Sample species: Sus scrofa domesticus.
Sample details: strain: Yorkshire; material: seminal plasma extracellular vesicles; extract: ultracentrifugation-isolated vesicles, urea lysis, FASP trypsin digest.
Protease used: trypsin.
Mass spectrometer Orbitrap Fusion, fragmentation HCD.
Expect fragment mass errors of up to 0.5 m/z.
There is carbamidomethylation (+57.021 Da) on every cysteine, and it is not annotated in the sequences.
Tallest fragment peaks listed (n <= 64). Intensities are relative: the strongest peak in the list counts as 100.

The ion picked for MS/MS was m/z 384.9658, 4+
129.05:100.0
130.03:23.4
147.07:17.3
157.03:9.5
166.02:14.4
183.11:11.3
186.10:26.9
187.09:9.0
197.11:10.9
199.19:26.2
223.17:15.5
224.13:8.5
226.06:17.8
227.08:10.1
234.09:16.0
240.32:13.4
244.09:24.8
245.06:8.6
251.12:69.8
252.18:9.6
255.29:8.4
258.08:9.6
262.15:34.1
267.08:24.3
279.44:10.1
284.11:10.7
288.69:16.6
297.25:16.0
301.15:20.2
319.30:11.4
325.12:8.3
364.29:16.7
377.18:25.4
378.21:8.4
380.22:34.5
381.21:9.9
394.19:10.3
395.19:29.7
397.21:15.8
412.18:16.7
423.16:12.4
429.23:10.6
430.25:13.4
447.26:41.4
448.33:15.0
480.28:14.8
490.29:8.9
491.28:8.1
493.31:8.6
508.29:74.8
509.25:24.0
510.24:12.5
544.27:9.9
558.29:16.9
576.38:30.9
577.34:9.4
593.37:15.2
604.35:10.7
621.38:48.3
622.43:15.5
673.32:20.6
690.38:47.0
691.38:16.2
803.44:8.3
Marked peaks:
* 129.05 = y1-H2O
* 147.07 = y1
* 199.19 = a2
* 262.15 = y2
* 364.29 = b3
* 429.23 = y4-H2O
* 430.25 = y4-NH3
* 447.26 = y4
* 448.33 = y4 isotope
* 493.31 = b4
* 558.29 = y5-H2O
* 576.38 = y5
* 577.34 = y5 isotope
* 593.37 = a5
* 604.35 = b5-NH3
* 621.38 = b5
* 622.43 = b5 isotope
* 690.38 = y6
* 691.38 = y6 isotope
* 803.44 = y7
Candidate: LLHEQIINEGKDK
Estimated confidence: 99%
Other candidates: n/a
Modifications: none
Formula: C67H113N19O22
Explained intensity: 39%
Backbone bonds with an ion: 9 of 12
Residues the ladder does not order: L1-H3, G10-K11